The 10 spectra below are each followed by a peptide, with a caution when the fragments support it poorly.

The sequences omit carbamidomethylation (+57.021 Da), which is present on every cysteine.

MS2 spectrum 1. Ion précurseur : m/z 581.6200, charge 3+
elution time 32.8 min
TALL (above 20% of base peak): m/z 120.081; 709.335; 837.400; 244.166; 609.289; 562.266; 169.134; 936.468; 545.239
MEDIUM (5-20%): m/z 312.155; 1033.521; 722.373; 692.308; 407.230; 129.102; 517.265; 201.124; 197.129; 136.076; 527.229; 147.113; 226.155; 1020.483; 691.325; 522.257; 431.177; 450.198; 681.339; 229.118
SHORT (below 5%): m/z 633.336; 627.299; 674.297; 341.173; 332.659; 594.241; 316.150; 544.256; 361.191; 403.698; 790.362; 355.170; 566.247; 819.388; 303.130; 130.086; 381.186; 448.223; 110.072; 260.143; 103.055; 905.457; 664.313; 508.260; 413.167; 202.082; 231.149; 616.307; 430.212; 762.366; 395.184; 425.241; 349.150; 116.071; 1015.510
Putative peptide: KMTSNFPVDLSDYPK at M+1
Conf.: 90%
Alternatives: none
Chemical formula: C78H120N18O25S
Calculated mass: 1740.8393 Da
Bonds covered: 13 of 14
Source protein: Apolipoprotein B-100 (APOB, P04114)
Matched peaks:
- imm F, 120.081
- b(6), 709.335
- y(7), 837.400
- y(2), 244.166
- y(5), 609.289
- b(5), 562.266
- int PV-CO, 169.134
- y(8), 936.468
- b(5)-NH3, 545.239
- int PVD, 312.155
- y(9), 1033.521
- y(6), 722.373
- b(6)-NH3, 692.308
- y(3), 407.230
- y(1)-H2O, 129.102
- y(9)++, 517.265
- int LS, 201.124
- int PV, 197.129
- imm Y, 136.076
- y(1), 147.113
- y(2)-H2O, 226.155
- b(9), 1020.483
- y(4), 522.257
- int DLSD, 431.177
- int TSNF, 450.198
- a(6), 681.339
- int DL, 229.118
- int PVDLSD, 627.299
- int DLS, 316.150
- b(5)-H2O, 544.256
- b(3), 361.191
- b(7)++, 403.698
- b(6)++, 355.170
- y(7)-H2O, 819.388
- int TSN, 303.130
- y(1)-NH3, 130.086
- b(4), 448.223
- b(2), 260.143
- b(8), 905.457
- y(9)-H2O++, 508.260
- int SN, 202.082
- b(4)-H2O, 430.212
- b(7)-NH3++, 395.184
- int PVDL, 425.241
- int SNF, 349.150
- y(9)-H2O, 1015.510

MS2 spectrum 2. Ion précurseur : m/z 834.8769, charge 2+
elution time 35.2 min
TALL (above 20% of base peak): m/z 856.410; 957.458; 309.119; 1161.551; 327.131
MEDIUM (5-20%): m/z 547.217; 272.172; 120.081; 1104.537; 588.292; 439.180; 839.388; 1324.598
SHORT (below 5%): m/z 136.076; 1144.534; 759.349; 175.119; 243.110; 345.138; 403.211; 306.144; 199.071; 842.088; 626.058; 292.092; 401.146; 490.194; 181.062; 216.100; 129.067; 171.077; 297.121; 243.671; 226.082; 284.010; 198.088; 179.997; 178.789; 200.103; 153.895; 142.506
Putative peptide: ESQYGFTPGNGQMPR
Conf.: 99%
Alternatives: none
Chemical formula: C71H105N21O24S
Calculated mass: 1667.7362 Da
Bonds covered: 10 of 14
Source protein: UDP-N-acetylglucosamine transferase subunit ALG13 (ALG13, Q9NP73)
Matched peaks:
- y(8), 856.410
- y(9), 957.458
- y(11), 1161.551
- b(3)-H2O, 327.131
- b(5)-H2O, 547.217
- y(2), 272.172
- imm F, 120.081
- y(10), 1104.537
- y(5), 588.292
- y(8)-NH3, 839.388
- y(12), 1324.598
- imm Y, 136.076
- y(11)-NH3, 1144.534
- y(7), 759.349
- y(1), 175.119
- b(3), 345.138
- y(3), 403.211
- int GFT, 306.144
- b(2)-H2O, 199.071
- b(4)-H2O, 490.194
- int SQ, 216.100
- int SQ-H2O, 198.088

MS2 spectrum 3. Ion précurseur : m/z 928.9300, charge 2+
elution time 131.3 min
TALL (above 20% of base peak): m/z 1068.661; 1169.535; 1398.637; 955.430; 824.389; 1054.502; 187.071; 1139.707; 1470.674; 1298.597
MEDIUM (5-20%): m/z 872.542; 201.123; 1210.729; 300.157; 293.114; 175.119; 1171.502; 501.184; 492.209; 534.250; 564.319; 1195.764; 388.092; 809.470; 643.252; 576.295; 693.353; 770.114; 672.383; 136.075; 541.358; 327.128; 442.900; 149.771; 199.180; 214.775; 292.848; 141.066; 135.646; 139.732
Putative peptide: GEISATQDVMMEEIFR at M+1
Conf.: 90%
Alternatives: none
Chemical formula: C78H126N20O28S2
Calculated mass: 1854.8492 Da
Bonds covered: 10 of 15
Source protein: Bleomycin hydrolase (BLMH, Q13867)
Matched peaks:
- y(9), 1169.535
- y(11), 1398.637
- y(7), 955.430
- y(6), 824.389
- y(8), 1054.502
- b(2), 187.071
- int IS, 201.123
- b(3), 300.157
- y(1), 175.119
- y(4), 564.319
- y(5), 693.353

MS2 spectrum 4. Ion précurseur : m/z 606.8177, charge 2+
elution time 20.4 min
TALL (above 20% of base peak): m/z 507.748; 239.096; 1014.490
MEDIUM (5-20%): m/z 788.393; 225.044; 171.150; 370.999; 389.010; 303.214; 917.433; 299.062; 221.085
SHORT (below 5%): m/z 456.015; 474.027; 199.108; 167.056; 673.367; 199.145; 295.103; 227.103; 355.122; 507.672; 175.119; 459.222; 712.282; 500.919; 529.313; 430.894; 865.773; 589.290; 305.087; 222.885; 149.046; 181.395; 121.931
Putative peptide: VVPEDGSPEKR
Conf.: 99%
Alternatives: none
Chemical formula: C51H85N15O19
Calculated mass: 1211.6146 Da
Bonds covered: 7 of 10
Source protein: A-kinase anchor protein 17A (AKAP17A, Q02040)
Matched peaks:
- y(9)++, 507.748
- y(9), 1014.490
- y(7), 788.393
- a(2), 171.150
- y(2), 303.214
- y(8), 917.433
- int PE-CO, 199.108
- y(6), 673.367
- b(2), 199.145
- int PE, 227.103
- y(1), 175.119
- y(8)++, 459.222
- y(4), 529.313

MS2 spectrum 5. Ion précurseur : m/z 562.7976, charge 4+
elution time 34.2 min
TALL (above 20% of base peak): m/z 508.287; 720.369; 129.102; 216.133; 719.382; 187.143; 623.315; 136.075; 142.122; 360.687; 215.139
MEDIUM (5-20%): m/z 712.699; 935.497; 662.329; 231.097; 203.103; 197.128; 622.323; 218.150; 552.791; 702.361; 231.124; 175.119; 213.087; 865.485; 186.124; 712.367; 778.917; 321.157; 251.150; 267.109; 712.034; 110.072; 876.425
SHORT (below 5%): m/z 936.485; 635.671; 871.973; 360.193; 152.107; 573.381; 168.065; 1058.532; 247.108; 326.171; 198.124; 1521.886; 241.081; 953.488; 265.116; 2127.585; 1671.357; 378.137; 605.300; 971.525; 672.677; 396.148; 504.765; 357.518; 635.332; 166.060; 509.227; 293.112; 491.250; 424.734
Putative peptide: ITEYGKHEELLSKPN[Deamidated]GIYR
Conf.: 99%
Alternatives: none
Chemical formula: C101H158N26O32
Calculated mass: 2247.1535 Da
Bonds covered: 10 of 18
Source protein: ATP-binding cassette sub-family B member 10, mitochondrial (ABCB10, Q9NRK6)
Matched peaks:
- y(4), 508.287
- y(6), 720.369
- int SK, 216.133
- a(2), 187.143
- y(5), 623.315
- imm Y, 136.075
- y(6)++, 360.687
- b(2), 215.139
- y(18)+++ isotope, 712.699
- y(8), 935.497
- int TE, 231.097
- int TE-CO, 203.103
- b(2)-H2O, 197.128
- y(1), 175.119
- int PN[Deamidated], 213.087
- int GK, 186.124
- y(18)+++, 712.367
- y(13)++, 778.917
- y(2)-NH3, 321.157
- int HE, 267.109
- imm H, 110.072
- y(16)+++, 635.671
- b(3)-H2O, 326.171
- int SK-H2O, 198.124
- int EY-CO, 265.116
- int EY, 293.112
- y(7)++, 424.734

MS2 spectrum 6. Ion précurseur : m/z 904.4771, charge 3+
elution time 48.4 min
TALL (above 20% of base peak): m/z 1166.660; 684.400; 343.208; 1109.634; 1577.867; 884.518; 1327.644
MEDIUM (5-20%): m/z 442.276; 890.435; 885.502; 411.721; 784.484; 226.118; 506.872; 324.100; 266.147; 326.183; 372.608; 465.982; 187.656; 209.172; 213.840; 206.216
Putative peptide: ATAPPAPSAPNSAPSNLGPQTVLEVPAR at M+1
Conf.: 90%
Alternatives: none
Chemical formula: C118H192N34O39
Calculated mass: 2709.4086 Da
Bonds covered: 7 of 27
Source protein: Transmembrane protein C16orf54 (C16orf54, Q6UWD8)
Matched peaks:
- y(11), 1166.660
- y(6), 684.400
- y(3), 343.208
- y(10), 1109.634
- y(15), 1577.867
- y(8), 884.518
- y(4), 442.276
- b(3)-H2O, 226.118
- int APP, 266.147
- y(3)-NH3, 326.183

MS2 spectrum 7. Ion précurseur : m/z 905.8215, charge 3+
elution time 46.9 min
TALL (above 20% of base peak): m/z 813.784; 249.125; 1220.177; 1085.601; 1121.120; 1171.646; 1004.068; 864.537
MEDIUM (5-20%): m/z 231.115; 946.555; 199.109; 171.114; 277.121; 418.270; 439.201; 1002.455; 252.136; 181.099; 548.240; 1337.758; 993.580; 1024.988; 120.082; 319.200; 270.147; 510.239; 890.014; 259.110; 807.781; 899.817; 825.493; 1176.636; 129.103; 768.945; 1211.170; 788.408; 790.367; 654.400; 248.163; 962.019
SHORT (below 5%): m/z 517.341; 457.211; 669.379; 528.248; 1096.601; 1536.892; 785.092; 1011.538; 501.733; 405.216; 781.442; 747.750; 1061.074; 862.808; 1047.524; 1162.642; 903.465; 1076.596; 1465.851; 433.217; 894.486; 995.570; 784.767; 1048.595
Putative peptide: EFPTAYDLEIAKSEKEPLHVVATK
Conf.: 99%
Alternatives: none
Chemical formula: C124H195N29O39
Calculated mass: 2714.4167 Da
Bonds covered: 19 of 23
Source protein: Protein THEMIS (THEMIS, Q8N1K5)
Matched peaks:
- y(22)+++, 813.784
- a(2), 249.125
- y(22)++, 1220.177
- y(19)++, 1085.601
- y(20)++, 1121.120
- y(21)++, 1171.646
- y(18)++, 1004.068
- y(8), 864.537
- y(17)++, 946.555
- int PT, 199.109
- int VA, 171.114
- b(2), 277.121
- y(4), 418.270
- int PTA-H2O, 252.136
- int PT-H2O, 181.099
- int PTAYD, 548.240
- y(12), 1337.758
- y(9), 993.580
- imm F, 120.082
- y(3), 319.200
- int PTA, 270.147
- y(16)++, 890.014
- b(2)-H2O, 259.110
- precursor-H2O+++, 899.817
- y(15)++, 825.493
- y(1)-H2O, 129.103
- y(14)++, 768.945
- y(22)-H2O++, 1211.170
- y(6), 654.400
- y(2), 248.163
- y(5), 517.341
- b(4)-H2O, 457.211
- y(12)++, 669.379
- b(5)-H2O, 528.248
- y(14), 1536.892
- y(23)+++, 862.808
- y(21)-H2O++, 1162.642
- y(19)-H2O++, 1076.596
- y(13), 1465.851

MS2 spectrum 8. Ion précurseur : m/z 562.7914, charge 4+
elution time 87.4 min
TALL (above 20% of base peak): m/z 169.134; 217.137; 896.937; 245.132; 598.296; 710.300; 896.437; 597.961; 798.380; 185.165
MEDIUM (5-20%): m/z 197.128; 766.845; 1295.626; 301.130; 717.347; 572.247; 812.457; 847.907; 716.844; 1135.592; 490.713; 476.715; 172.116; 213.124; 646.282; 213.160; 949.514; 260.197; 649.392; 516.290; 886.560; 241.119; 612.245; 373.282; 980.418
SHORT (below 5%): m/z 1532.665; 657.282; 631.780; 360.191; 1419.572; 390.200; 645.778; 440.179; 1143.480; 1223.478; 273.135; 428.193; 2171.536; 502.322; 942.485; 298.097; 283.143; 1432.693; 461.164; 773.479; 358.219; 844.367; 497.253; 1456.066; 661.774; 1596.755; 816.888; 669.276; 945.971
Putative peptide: LMLVPVYHCWHYFELLK
Conf.: 99%
Alternatives: none
Chemical formula: C110H158N24O23S2
Calculated mass: 2247.1373 Da
Bonds covered: 14 of 16
Source protein: Son of sevenless homolog 2 (SOS2, Q07890)
Matched peaks:
- a(2), 217.137
- y(13)++ isotope, 896.937
- b(2), 245.132
- y(13)+++ isotope, 598.296
- y(13)++, 896.437
- y(13)+++, 597.961
- y(11)++, 798.380
- y(9), 1295.626
- y(10)++ isotope, 717.347
- y(6), 812.457
- y(12)++, 847.907
- y(10)++, 716.844
- y(8), 1135.592
- y(7), 949.514
- y(2), 260.197
- y(5), 649.392
- y(3), 373.282
- int PVYHC, 657.282
- int PVY, 360.191
- int FEL, 390.200
- int YFE, 440.179
- y(4), 502.322
- y(10), 1432.693
- int YHC, 461.164
- b(3), 358.219
- int PVYH, 497.253
- y(14)++, 945.971

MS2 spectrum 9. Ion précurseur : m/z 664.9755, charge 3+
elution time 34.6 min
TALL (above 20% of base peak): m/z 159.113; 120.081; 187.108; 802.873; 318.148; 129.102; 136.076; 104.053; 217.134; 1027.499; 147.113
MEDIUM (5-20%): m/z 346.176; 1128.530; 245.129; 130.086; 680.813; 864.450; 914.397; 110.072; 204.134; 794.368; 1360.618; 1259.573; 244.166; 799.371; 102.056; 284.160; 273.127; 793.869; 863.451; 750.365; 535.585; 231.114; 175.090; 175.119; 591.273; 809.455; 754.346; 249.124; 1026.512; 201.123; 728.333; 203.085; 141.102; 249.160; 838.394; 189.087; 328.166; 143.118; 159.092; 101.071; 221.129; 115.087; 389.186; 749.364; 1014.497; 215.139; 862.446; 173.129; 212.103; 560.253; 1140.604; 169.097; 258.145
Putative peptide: SVMAPFTMTIDAHTNGN[Deamidated]GK
Conf.: 70%
Alternatives: SVMAPFTMTIDAHTN[Deamidated]GNGK [30%]
Source protein: Apolipoprotein B-100 (APOB, P04114)
Matched peaks (top candidate):
- a(2), 159.113
- imm F, 120.081
- b(2), 187.108
- y(15)++, 802.873
- b(3), 318.148
- y(1)-H2O, 129.102
- imm M, 104.053
- int PF-CO, 217.134
- y(1), 147.113
- int PFT, 346.176
- y(11), 1128.530
- int PF, 245.129
- y(1)-NH3, 130.086
- y(13)++, 680.813
- y(9), 914.397
- imm H, 110.072
- y(2), 204.134
- y(15)-H2O++ isotope, 794.368
- y(13), 1360.618
- y(12), 1259.573
- y(8), 799.371
- y(15)-H2O++, 793.869
- int FT-H2O, 231.114
- int MA-CO, 175.090
- y(6), 591.273
- y(14)++, 754.346
- int FT, 249.124
- y(7), 728.333
- int MA, 203.085
- y(16)++, 838.394
- int PFT-H2O, 328.166
- int FT-CO, 221.129
- b(4), 389.186
- int TI, 215.139
- b(2)-H2O, 169.097

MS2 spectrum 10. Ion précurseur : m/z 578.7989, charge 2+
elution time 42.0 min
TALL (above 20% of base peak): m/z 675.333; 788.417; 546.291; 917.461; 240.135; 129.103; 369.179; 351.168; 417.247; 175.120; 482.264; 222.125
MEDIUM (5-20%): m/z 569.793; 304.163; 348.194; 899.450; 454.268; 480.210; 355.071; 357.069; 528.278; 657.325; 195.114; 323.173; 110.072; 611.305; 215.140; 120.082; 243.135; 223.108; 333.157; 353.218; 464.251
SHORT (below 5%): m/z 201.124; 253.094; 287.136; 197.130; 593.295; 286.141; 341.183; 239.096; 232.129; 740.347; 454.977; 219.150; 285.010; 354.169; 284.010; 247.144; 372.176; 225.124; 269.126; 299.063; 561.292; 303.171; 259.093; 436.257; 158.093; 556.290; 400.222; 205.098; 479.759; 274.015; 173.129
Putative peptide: [Gln->pyro-Glu]-QKELEELER
Conf.: 99%
Alternatives: none
Chemical formula: C49H81N13O19
Calculated mass: 1155.5772 Da
Bonds covered: 7 of 8
Source protein: A-kinase anchor protein 17A (AKAP17A, Q02040)
Matched peaks:
- y(5), 675.333
- y(6), 788.417
- y(4), 546.291
- y(7), 917.461
- b(2), 240.135
- b(3), 369.179
- b(3)-H2O, 351.168
- y(3), 417.247
- y(1), 175.120
- b(4), 482.264
- b(2)-H2O, 222.125
- precursor-H2O++, 569.793
- y(2), 304.163
- y(7)-H2O, 899.450
- a(4), 454.268
- y(4)-H2O, 528.278
- y(5)-H2O, 657.325
- b(5), 611.305
- int EL-CO, 215.140
- int EL, 243.135
- b(2)-NH3, 223.108
- b(4)-H2O, 464.251
- y(2)-NH3, 287.136
- b(5)-H2O, 593.295
- a(3), 341.183
- b(6), 740.347
- int ELE-H2O, 354.169
- int ELE, 372.176
- int EL-H2O, 225.124
- int EE, 259.093
- y(1)-NH3, 158.093
- y(3)-NH3, 400.222

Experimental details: Sample from Homo sapiens. The protease here was trypsin. Fragmentation mode: HCD.